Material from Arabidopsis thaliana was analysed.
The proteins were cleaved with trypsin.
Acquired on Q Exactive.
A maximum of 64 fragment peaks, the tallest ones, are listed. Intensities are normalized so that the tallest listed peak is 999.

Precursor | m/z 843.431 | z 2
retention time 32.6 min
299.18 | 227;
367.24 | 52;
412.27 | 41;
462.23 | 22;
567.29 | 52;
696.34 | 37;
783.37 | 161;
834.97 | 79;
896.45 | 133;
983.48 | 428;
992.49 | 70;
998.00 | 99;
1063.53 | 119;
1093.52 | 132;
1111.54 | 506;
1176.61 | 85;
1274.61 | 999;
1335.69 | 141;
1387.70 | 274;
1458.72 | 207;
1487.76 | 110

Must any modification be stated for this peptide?
No, there is none to report.

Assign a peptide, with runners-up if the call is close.
LNALYQSLSEQYTR, very high

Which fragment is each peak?
1274.61 = y10+, 1111.54 = y9+, 983.48 = y8+, 1387.70 = y11+, 1458.72 = y12+, 783.37 = y6+, 896.45 = y7+, 567.29 = y4+, 696.34 = y5+, 462.23 = internal NALY

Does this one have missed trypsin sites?
No.

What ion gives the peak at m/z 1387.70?
The ion observed at m/z 1387.70 is y11+. It represents the last 11 residues (LYQSLSEQYTR), charge 1+.

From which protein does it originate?
N-terminal acetyltransferase A complex auxiliary subunit NAA15 (NAA15, Q8VZM1), residues 284 to 297 (not unique: other genes encoding it, 2).

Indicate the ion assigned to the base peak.
The peak at m/z 1274.61 belongs to y10+, i.e. the last 10 residues (YQSLSEQYTR), charge 1+.